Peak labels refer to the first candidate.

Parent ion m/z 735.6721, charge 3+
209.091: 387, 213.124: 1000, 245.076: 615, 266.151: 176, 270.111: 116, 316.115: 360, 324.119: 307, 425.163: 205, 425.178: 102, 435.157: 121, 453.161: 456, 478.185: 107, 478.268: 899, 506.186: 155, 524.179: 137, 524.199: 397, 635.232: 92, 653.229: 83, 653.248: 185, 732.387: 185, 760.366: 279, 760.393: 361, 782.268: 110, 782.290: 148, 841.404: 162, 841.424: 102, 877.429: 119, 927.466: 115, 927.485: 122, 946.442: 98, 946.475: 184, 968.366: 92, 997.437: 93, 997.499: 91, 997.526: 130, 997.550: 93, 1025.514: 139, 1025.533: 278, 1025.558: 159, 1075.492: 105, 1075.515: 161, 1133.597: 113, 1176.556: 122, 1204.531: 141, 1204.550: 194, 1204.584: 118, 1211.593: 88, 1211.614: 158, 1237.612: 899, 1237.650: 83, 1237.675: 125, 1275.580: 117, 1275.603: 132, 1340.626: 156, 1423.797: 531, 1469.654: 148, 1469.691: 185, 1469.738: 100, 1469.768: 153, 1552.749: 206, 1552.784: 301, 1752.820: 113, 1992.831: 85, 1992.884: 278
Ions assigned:
* 213.12 = y(2)
* 478.27 = y(5)
* 927.47 = y(9)
* 1237.65 = y(12)
* 1552.75 = y(14)
* 841.40 = y(15)^2
* 1752.82 = y(16)
* 209.09 = b(2)
* 324.12 = b(3)
* 453.16 = b(4)
* 524.20 = b(5)
* 653.25 = b(6)
* 782.29 = b(7)
* 968.37 = b(8)
* 1992.88 = b(18)
* 266.15 = y(3)-H2O
* 435.16 = b(4)-H2O
* 506.19 = b(5)-H2O
* 635.23 = b(6)-H2O
* 316.12 = int DEA
Sequence: [Gln->pyro-Glu]-QPDEAEEWPGRPQSHPPAPP
Conf.: near certain
Molecular formula: C98H137N27O32
Calculated mass: 2203.9923 Da
Precursor mass error: +1.0 ppm
Matched intensity: 42%
Backbone bonds with an ion: 10 of 19
Protein: Proline-rich transmembrane protein 3 (PRRT3, Q5FWE3)
Position in protein: 389-408
Residues the ladder does not order: Q1-P2, P9-R11, P12-H15, P16-A18

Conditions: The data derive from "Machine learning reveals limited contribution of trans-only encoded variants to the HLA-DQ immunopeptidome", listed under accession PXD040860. Sampled organism(s): Homo sapiens. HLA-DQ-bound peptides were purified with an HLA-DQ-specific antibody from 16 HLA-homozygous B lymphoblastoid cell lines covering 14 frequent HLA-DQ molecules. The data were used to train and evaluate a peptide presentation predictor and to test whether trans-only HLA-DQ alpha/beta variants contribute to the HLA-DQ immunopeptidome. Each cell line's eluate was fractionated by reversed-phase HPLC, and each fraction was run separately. Note that the peptides were measured with no protease digestion. The spectra were recorded on TripleTOF 5600.